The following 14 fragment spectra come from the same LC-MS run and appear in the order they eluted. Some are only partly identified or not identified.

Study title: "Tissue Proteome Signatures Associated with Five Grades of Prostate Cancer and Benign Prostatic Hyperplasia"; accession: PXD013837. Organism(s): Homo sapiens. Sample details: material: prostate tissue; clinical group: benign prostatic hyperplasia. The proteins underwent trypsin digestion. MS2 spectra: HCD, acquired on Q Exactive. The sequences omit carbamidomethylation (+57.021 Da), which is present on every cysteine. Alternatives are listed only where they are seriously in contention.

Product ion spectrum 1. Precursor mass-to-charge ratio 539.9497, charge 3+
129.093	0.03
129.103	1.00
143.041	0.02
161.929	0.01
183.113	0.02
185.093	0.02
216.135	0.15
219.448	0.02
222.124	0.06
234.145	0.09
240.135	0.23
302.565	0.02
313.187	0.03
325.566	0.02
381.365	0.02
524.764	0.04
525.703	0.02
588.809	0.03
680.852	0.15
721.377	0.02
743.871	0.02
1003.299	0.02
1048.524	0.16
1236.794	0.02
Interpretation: EKPSKPTEKTEESK
Certainty: 90%
Formula: C68H116N18O27 | Protein: Calpastatin (CAST, P20810) | Residues: 383-396 | Organism: Homo sapiens | Order not fixed by the main ion series: E1-K2, P3-S4, P6-E8, K9-E12, S13-K14
Peak assignments:
m/z 234.145: y2
m/z 721.377: y6
m/z 1048.524: y9
m/z 524.764: y9^2
m/z 588.809: y10^2
m/z 680.852: y12^2
m/z 129.103: y1-H2O
m/z 216.135: y2-H2O
m/z 240.135: b2-H2O
m/z 313.187: internal KPS

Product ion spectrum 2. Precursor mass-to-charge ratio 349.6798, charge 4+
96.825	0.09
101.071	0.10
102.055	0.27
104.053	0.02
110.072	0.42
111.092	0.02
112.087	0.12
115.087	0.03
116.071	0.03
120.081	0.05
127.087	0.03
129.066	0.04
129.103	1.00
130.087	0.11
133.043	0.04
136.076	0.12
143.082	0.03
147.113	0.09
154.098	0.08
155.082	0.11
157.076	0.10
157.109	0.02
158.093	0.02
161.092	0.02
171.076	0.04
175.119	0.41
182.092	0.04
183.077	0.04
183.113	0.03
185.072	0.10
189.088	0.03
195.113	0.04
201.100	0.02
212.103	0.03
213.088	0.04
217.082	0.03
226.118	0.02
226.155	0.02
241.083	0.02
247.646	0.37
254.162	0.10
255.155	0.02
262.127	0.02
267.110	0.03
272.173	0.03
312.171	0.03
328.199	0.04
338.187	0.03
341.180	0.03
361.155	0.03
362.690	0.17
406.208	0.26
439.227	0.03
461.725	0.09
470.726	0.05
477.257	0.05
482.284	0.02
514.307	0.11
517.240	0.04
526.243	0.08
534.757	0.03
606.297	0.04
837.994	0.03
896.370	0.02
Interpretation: QAKQESTEYRR
Certainty: 99%
Formula: C57H94N20O21 | Protein: Vimentin (VIM, P08670) | Residues: 311-321 | Organism: Homo sapiens | Order not fixed by the main ion series: Q1-K3, Y9-R10
Peak assignments:
m/z 175.119: y1
m/z 247.646: y3^2
m/z 312.171: y4^2
m/z 362.690: y5^2
m/z 406.208: y6^2
m/z 470.726: y7^2
m/z 534.757: y8^2
m/z 328.199: b3
m/z 157.109: y1-H2O
m/z 158.093: y1-NH3
m/z 477.257: y3-NH3
m/z 606.297: y4-NH3
m/z 461.725: y7-H2O^2
m/z 526.243: y8-NH3^2
m/z 182.092: b2-H2O
m/z 183.077: b2-NH3
m/z 439.227: b4-NH3
m/z 101.071: a1
m/z 102.055: imm(E)
m/z 112.087: imm(R-NH3)
m/z 136.076: imm(Y)

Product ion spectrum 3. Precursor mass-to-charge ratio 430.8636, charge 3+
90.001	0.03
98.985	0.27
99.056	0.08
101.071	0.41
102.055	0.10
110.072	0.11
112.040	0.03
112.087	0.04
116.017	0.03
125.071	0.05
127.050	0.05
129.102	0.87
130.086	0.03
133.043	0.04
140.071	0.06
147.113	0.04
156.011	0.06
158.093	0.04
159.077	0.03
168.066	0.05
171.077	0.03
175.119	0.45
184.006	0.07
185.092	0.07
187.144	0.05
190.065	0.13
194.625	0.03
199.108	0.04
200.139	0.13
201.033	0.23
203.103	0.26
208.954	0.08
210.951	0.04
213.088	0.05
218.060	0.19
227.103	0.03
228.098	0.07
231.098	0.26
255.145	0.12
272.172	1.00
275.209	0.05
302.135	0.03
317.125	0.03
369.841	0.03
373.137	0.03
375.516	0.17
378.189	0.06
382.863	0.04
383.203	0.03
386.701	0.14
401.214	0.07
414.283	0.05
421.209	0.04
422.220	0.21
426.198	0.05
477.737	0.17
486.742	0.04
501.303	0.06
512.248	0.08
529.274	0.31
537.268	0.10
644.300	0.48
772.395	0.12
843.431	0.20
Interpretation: GCTEAKDQEPR
Certainty: 99%
Formula: C50H83N17O21S | Protein: CD177 antigen (CD177, Q8N6Q3) | Residues: 75-85 | Organism: Homo sapiens | Order not fixed by the main ion series: G1-C2
Peak assignments:
m/z 175.119: y1
m/z 272.172: y2
m/z 401.214: y3
m/z 529.274: y4
m/z 644.300: y5
m/z 772.395: y6
m/z 386.701: y6^2
m/z 843.431: y7
m/z 422.220: y7^2
m/z 486.742: y8^2
m/z 537.268: y9^2
m/z 218.060: b2
m/z 158.093: y1-NH3
m/z 255.145: y2-NH3
m/z 383.203: y3-H2O
m/z 512.248: y4-NH3
m/z 378.189: y6-NH3^2
m/z 477.737: y8-H2O^2
m/z 190.065: a2
m/z 199.108: internal EP-CO
m/z 200.139: internal AK
m/z 203.103: internal TE-CO
m/z 213.088: internal TE-H2O
m/z 227.103: internal EP
m/z 231.098: internal TE
m/z 302.135: internal TEA
m/z 373.137: internal DQE
m/z 101.071: imm(Q)
m/z 102.055: imm(E)
m/z 112.087: imm(R-NH3)
m/z 133.043: imm(C(cam))

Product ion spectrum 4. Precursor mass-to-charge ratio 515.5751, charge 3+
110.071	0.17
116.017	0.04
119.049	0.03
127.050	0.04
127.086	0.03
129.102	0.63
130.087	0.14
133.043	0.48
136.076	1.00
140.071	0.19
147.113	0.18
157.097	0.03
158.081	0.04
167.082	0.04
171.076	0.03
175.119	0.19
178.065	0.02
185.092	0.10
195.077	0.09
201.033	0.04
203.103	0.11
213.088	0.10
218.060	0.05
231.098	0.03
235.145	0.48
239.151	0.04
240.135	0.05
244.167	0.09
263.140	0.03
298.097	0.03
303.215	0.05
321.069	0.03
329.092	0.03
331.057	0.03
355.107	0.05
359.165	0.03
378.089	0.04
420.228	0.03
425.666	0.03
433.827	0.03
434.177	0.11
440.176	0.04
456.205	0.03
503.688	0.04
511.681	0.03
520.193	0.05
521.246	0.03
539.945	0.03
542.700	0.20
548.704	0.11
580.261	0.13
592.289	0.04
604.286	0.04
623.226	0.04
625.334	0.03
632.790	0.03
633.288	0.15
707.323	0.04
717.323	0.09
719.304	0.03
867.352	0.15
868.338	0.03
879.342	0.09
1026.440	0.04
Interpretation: YVQKDGHHCCLK
Certainty: 99%
Formula: C65H101N21O19S2 | Protein: Four and a half LIM domains protein 1 (FHL1, Q13642) | Residues: 19-30 | Organism: Homo sapiens | Order not fixed by the main ion series: Y1-V2, Q3-K4, G6-H7, C10-L11
Peak assignments:
m/z 147.113: y1
m/z 420.228: y3
m/z 580.261: y4
m/z 717.323: y5
m/z 359.165: y5^2
m/z 456.205: y7^2
m/z 1026.440: y8
m/z 263.140: b2
m/z 129.102: y1-H2O
m/z 130.087: y1-NH3
m/z 632.790: y10-H2O^2
m/z 633.288: y10-NH3^2
m/z 235.145: a2
m/z 110.071: imm(H)
m/z 133.043: imm(C(cam))
m/z 136.076: imm(Y)

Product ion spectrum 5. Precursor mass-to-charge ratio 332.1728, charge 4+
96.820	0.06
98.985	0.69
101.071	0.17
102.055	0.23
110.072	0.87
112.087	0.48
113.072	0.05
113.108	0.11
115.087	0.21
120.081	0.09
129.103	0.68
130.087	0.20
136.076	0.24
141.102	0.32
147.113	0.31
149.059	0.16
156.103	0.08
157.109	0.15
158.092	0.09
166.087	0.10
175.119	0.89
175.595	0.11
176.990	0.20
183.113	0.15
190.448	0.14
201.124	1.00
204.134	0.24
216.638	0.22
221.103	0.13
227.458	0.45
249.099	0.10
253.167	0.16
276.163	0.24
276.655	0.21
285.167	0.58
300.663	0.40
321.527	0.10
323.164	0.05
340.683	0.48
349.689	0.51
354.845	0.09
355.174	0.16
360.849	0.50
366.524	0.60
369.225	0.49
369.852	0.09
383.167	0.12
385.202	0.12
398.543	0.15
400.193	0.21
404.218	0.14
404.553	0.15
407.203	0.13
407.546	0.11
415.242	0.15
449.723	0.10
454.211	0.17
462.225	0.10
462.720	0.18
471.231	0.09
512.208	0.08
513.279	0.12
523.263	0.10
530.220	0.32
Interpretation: DLRQDEHTRR
Certainty: 99%
Formula: C52H88N22O19 | Protein: Rho-related GTP-binding protein RhoC (RHOC, P08134) | Residues: 120-129 | Organism: Homo sapiens | Order not fixed by the main ion series: T8-R9
Peak assignments:
m/z 175.119: y1
m/z 216.638: y3^2
m/z 285.167: y4^2
m/z 190.448: y4^3
m/z 349.689: y5^2
m/z 407.203: y6^2
m/z 471.231: y7^2
m/z 366.524: y8^3
m/z 404.218: y9^3
m/z 513.279: b4
m/z 157.109: y1-H2O
m/z 158.092: y1-NH3
m/z 415.242: y3-NH3
m/z 276.163: y4-H2O^2
m/z 276.655: y4-NH3^2
m/z 340.683: y5-H2O^2
m/z 462.225: y7-H2O^2
m/z 462.720: y7-NH3^2
m/z 201.124: a2
m/z 400.193: internal RQD
m/z 101.071: imm(Q)
m/z 102.055: imm(E)
m/z 110.072: imm(H)
m/z 112.087: imm(R-NH3)
m/z 404.553: y9^3 isotope

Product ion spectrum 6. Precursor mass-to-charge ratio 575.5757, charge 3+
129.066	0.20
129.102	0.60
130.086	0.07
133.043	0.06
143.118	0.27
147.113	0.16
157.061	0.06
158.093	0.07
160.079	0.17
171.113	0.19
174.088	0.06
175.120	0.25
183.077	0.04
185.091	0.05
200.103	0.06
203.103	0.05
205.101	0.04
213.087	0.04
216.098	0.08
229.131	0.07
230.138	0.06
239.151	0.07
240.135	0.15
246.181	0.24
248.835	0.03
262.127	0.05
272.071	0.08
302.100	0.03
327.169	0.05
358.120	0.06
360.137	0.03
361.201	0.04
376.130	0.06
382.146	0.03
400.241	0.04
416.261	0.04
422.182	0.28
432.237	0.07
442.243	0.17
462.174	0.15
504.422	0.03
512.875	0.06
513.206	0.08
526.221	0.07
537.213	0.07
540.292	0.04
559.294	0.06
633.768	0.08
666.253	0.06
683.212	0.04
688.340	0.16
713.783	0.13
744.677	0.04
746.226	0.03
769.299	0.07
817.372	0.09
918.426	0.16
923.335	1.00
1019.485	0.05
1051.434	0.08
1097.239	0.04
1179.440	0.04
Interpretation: VAQCSQKPCEDSCR
Certainty: 99%
Formula: C65H109N23O26S3 | Protein: von Willebrand factor (VWF, P04275) | Residues: 2465-2478 | Organism: Homo sapiens | Order not fixed by the main ion series: V1-A2, S5-Q6, P8-C9, S12-C13
Peak assignments:
m/z 175.120: y1
m/z 422.182: y3
m/z 537.213: y4
m/z 666.253: y5
m/z 923.335: y7
m/z 462.174: y7^2
m/z 1051.434: y8
m/z 526.221: y8^2
m/z 633.768: y10^2
m/z 713.783: y11^2
m/z 171.113: b2
m/z 158.093: y1-NH3
m/z 769.299: y12-NH3^2
m/z 143.118: a2
m/z 200.103: internal AQ
m/z 216.098: internal SQ
m/z 358.120: internal QCS-H2O
m/z 360.137: internal AQC
m/z 376.130: internal QCS
m/z 133.043: imm(C(cam))

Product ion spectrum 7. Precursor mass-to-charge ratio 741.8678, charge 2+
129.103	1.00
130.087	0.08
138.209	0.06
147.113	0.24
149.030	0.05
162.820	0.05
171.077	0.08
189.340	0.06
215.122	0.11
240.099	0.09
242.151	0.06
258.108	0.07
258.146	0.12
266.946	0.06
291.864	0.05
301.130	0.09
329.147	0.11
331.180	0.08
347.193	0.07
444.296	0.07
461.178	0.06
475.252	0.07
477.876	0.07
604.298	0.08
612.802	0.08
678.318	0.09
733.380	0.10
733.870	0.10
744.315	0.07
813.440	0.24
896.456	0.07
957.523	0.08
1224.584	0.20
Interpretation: KMAEQYKEQAEK
Certainty: 90%
Formula: C63H103N17O22S | Protein: Myosin-11 (MYH11, P35749) | Residues: 1863-1874 | Organism: Homo sapiens | Order not fixed by the main ion series: K1-A3, E4-K7, A10-E11
Peak assignments:
m/z 147.113: y1
m/z 347.193: y3
m/z 475.252: y4
m/z 604.298: y5
m/z 331.180: b3
m/z 129.103: y1-H2O
m/z 130.087: y1-NH3
m/z 258.146: y2-H2O

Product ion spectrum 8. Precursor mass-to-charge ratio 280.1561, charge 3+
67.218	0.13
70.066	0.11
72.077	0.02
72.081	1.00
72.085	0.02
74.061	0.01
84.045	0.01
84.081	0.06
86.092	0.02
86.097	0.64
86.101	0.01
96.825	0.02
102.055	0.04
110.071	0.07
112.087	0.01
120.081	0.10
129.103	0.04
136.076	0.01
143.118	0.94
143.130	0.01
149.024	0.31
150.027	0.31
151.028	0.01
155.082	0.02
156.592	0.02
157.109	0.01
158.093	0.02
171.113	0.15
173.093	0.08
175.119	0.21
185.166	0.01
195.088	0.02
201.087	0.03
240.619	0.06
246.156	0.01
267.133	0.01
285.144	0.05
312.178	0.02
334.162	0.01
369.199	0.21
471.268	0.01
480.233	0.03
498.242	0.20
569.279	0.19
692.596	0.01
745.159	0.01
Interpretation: GLVAEGHR
Certainty: 99%
Formula: C35H59N13O11 | Protein: Vinculin (VCL, P18206) | Residues: 521-528 | Organism: Homo sapiens | Order not fixed by the main ion series: G1-L2
Peak assignments:
m/z 175.119: y1
m/z 312.178: y2
m/z 156.592: y2^2
m/z 369.199: y3
m/z 498.242: y4
m/z 569.279: y5
m/z 285.144: y5^2
m/z 171.113: b2
m/z 157.109: y1-H2O
m/z 158.093: y1-NH3
m/z 480.233: y4-H2O
m/z 240.619: y4-H2O^2
m/z 143.118: a2
m/z 173.093: internal AE-CO
m/z 195.088: internal GH
m/z 201.087: internal AE
m/z 72.081: imm(V)
m/z 84.045: imm(E-H2O)
m/z 86.097: imm(L/I)
m/z 102.055: imm(E)
m/z 110.071: imm(H)
m/z 112.087: imm(R-NH3)

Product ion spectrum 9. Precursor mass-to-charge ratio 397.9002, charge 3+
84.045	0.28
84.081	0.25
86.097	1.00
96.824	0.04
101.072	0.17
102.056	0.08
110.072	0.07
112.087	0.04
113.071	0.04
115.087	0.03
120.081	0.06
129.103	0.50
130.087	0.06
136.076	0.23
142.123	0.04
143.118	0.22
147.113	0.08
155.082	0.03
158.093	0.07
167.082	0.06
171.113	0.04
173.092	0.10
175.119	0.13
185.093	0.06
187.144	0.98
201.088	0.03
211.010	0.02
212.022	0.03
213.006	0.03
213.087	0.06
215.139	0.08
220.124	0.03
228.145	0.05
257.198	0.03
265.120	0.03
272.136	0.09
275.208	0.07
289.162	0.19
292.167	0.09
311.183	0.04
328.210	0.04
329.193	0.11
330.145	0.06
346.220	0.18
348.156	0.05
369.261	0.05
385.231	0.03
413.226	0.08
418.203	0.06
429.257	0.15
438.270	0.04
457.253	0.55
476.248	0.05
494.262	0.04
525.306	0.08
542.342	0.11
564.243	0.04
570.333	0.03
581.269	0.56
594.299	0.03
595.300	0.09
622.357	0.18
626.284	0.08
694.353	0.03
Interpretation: RATQIPSYKK
Certainty: 99%
Formula: C53H90N16O15 | Protein: Prostatic acid phosphatase (ACP3, P15309) | Residues: 273-282 | Organism: Homo sapiens | Order not fixed by the main ion series: R1-A2
Peak assignments:
m/z 147.113: y1
m/z 275.208: y2
m/z 438.270: y3
m/z 525.306: y4
m/z 622.357: y5
m/z 228.145: b2
m/z 329.193: b3
m/z 457.253: b4
m/z 570.333: b5
m/z 129.103: y1-H2O
m/z 130.087: y1-NH3
m/z 257.198: y2-H2O
m/z 311.183: b3-H2O
m/z 220.124: b4-H2O^2
m/z 429.257: a4
m/z 542.342: a5
m/z 330.145: internal PSY-H2O
m/z 348.156: internal PSY
m/z 476.248: internal PSYK
m/z 84.045: imm(Q-NH3)
m/z 84.081: imm(K-NH3)
m/z 86.097: imm(L/I)
m/z 101.072: imm(Q)
m/z 112.087: imm(R-NH3)
m/z 136.076: imm(Y)

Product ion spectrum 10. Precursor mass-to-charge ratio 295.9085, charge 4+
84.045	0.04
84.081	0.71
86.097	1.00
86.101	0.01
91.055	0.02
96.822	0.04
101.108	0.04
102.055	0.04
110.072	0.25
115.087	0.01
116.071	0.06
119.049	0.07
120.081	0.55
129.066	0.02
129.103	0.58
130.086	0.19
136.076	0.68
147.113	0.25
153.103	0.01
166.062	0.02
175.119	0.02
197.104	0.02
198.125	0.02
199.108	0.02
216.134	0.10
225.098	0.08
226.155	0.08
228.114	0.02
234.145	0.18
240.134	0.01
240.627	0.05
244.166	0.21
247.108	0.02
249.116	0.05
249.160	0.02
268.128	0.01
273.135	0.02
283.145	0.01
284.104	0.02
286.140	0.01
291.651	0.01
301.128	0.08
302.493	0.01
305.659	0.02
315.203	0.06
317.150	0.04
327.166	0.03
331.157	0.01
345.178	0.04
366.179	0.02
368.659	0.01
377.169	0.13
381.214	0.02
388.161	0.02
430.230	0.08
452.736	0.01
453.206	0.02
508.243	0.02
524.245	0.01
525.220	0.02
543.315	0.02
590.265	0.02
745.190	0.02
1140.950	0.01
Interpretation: IYHSHIDAPK
Certainty: 99%
Formula: C54H81N15O15 | Protein: Ceruloplasmin (CP, P00450) | Residues: 178-187 | Organism: Homo sapiens | Order not fixed by the main ion series: I1-Y2, H3-H5
Peak assignments:
m/z 147.113: y1
m/z 244.166: y2
m/z 315.203: y3
m/z 430.230: y4
m/z 543.315: y5
m/z 452.736: y8^2
m/z 129.103: y1-H2O
m/z 130.086: y1-NH3
m/z 226.155: y2-H2O
m/z 249.160: a2
m/z 291.651: p-NH3^4
m/z 197.104: internal HS-CO
m/z 225.098: internal HS
m/z 273.135: internal YH-CO
m/z 301.128: internal YH
m/z 366.179: internal HID
m/z 388.161: internal YHS
m/z 453.206: internal SHID
m/z 525.220: internal YHSH
m/z 84.081: imm(K-NH3)
m/z 86.097: imm(L/I)
m/z 101.108: imm(K)
m/z 110.072: imm(H)
m/z 136.076: imm(Y)

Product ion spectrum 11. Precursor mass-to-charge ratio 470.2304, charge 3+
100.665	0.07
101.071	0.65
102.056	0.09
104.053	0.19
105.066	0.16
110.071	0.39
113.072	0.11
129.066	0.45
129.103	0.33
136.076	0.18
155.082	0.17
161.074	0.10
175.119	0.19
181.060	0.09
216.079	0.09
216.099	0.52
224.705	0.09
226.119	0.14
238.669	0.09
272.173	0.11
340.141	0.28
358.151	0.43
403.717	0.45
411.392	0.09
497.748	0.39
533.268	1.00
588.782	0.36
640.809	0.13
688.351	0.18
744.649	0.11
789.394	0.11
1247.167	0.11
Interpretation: GASQAGMTGYGRPR
Certainty: 99%
Formula: C57H93N21O19S | Protein: Transgelin (TAGLN, Q01995) | Residues: 184-197 | Organism: Homo sapiens | Order not fixed by the main ion series: G1-A2, G6-M7, T8-R12
Peak assignments:
m/z 175.119: y1
m/z 272.173: y2
m/z 403.717: y7^2
m/z 497.748: y9^2
m/z 533.268: y10^2
m/z 640.809: y12^2
m/z 129.066: b2
m/z 216.099: b3
m/z 688.351: y6-NH3
m/z 789.394: y7-NH3
m/z 588.782: y11-NH3^2
m/z 101.071: a2
m/z 104.053: imm(M)
m/z 136.076: imm(Y)

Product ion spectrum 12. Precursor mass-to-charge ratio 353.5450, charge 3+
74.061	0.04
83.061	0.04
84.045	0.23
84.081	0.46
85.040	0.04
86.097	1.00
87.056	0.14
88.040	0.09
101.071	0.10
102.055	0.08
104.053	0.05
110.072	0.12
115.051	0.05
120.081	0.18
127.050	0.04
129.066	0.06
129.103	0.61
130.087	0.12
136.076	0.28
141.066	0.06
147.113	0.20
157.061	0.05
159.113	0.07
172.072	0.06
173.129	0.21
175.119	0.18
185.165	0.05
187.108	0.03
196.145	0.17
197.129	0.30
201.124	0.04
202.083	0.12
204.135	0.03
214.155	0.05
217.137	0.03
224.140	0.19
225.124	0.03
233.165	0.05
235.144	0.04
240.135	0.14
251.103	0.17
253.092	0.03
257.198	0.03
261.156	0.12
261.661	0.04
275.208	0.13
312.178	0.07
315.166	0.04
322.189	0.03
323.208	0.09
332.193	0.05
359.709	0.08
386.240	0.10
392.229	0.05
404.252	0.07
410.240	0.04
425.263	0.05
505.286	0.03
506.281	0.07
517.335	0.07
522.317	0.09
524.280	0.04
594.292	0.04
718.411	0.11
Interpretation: QLVSNLEKK
Certainty: 99%
Formula: C46H83N13O15 | Protein: Myosin-11 (MYH11, P35749) | Residues: 1441-1449 | Organism: Homo sapiens | Order not fixed by the main ion series: Q1-V3, S4-N5
Peak assignments:
m/z 147.113: y1
m/z 74.061: y1^2
m/z 275.208: y2
m/z 404.252: y3
m/z 517.335: y4
m/z 718.411: y6
m/z 359.709: y6^2
m/z 129.103: y1-H2O
m/z 130.087: y1-NH3
m/z 257.198: y2-H2O
m/z 386.240: y3-H2O
m/z 224.140: b2-H2O
m/z 225.124: b2-NH3
m/z 323.208: b3-H2O
m/z 410.240: b4-H2O
m/z 524.280: b5-H2O
m/z 101.071: a1
m/z 214.155: a2
m/z 315.166: internal SNL
m/z 84.045: imm(E-H2O)
m/z 84.081: imm(K-NH3)
m/z 86.097: imm(L/I)
m/z 87.056: imm(N)
m/z 102.055: imm(E)

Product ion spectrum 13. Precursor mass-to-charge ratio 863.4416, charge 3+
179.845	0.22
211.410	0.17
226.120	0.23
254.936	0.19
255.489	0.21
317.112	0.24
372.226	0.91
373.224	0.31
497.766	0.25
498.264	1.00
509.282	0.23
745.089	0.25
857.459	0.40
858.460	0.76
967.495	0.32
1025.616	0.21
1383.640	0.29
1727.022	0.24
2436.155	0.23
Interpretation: KLQCVDLHVISNDVCAQVHPQK
Certainty: 60%
Alternatives: another sequence or form (confidence 40%)
Peak assignments:
m/z 372.226: y3
m/z 509.282: y4
m/z 967.495: y8
m/z 857.459: b7
m/z 497.766: b8^2
m/z 317.112: internal SND

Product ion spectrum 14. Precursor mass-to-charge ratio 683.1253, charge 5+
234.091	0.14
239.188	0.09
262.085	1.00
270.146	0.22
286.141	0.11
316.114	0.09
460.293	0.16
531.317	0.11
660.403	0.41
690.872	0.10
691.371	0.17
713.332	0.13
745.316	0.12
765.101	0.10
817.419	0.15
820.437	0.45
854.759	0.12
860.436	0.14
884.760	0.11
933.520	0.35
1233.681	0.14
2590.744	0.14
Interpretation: TCVADESAENCDKSLHTLFGDKLCTVATLR
Certainty: 90%
Formula: C141H231N41O51S3 | Protein: Albumin (ALB, P02768) | Residues: 76-105 | Organism: Homo sapiens | Order not fixed by the main ion series: T1-C2, V3-L18, G20-D21, T25-V26, A27-R30
Peak assignments:
m/z 460.293: y4
m/z 660.403: y6
m/z 820.437: y7
m/z 933.520: y8
m/z 531.317: y9^2
m/z 1233.681: y11
m/z 690.872: y12^2
m/z 262.085: b2
m/z 234.091: a2
m/z 286.141: internal VAD
m/z 316.114: internal ADE
m/z 691.371: y12^2 isotope